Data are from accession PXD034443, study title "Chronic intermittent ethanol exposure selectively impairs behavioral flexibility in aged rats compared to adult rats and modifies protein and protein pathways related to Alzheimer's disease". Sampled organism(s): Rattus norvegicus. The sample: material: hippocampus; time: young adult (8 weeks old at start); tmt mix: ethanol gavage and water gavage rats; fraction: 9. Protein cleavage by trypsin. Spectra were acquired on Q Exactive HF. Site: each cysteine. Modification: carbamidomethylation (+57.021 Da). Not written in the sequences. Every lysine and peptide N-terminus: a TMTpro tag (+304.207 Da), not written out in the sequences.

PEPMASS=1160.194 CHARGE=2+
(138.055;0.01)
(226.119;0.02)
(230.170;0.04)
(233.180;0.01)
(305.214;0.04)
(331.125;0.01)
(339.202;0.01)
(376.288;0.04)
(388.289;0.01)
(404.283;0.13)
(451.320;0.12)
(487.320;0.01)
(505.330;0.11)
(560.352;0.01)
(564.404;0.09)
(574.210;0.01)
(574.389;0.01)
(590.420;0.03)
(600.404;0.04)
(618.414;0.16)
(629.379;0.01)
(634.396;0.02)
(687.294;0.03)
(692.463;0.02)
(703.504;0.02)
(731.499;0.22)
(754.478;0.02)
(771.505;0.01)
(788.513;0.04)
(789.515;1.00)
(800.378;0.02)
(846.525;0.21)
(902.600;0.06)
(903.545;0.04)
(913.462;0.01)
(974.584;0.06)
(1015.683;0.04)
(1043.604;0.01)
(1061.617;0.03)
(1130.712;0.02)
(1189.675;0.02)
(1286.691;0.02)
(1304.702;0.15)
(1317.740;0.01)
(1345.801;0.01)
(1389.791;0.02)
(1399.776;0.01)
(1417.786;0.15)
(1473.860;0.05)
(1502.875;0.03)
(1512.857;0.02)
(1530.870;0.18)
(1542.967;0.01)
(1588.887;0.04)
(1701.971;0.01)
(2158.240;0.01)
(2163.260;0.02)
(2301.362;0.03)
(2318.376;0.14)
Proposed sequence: VTILN(deam)GASQDLIPQLK
ID confidence: high
Modified residues: deamidation on N5 | Explained intensity: 86% | Protein match: Catechol O-methyltransferase (Comt, P22734) | Organism: Rattus norvegicus | Precursor neutral mass: 2318.373 Da | Residues the ladder does not order: none
Explained peaks:
451.320 → y1 +K
564.404 → y2 +L
692.463 → y3 +Q
789.515 → y4 +P
902.600 → y5 +I
1015.683 → y6 +L
1130.712 → y7 +D
1345.801 → y9 +SQ
1473.860 → y11 +GA
1588.887 → y12 +N(deam)
1701.971 → y13 +L
404.283 → b1 +V
505.330 → b2 +T
618.414 → b3 +I
731.499 → b4 +L
846.525 → b5 +N(deam)
903.545 → b6 +G
974.584 → b7 +A
1061.617 → b8 +S
1189.675 → b9 +Q
1304.702 → b10 +D
1417.786 → b11 +L
1530.870 → b12 +I
771.505 → y4-H2O
487.320 → b2-H2O
600.404 → b3-H2O
1043.604 → b8-H2O
1286.691 → b10-H2O
1399.776 → b11-H2O
1512.857 → b12-H2O
376.288 → a1
590.420 → a3
703.504 → a4
1389.791 → a11
1502.875 → a12
226.119 → internal PQ
331.125 → internal SQD
339.202 → internal IPQ
305.214 → intact tag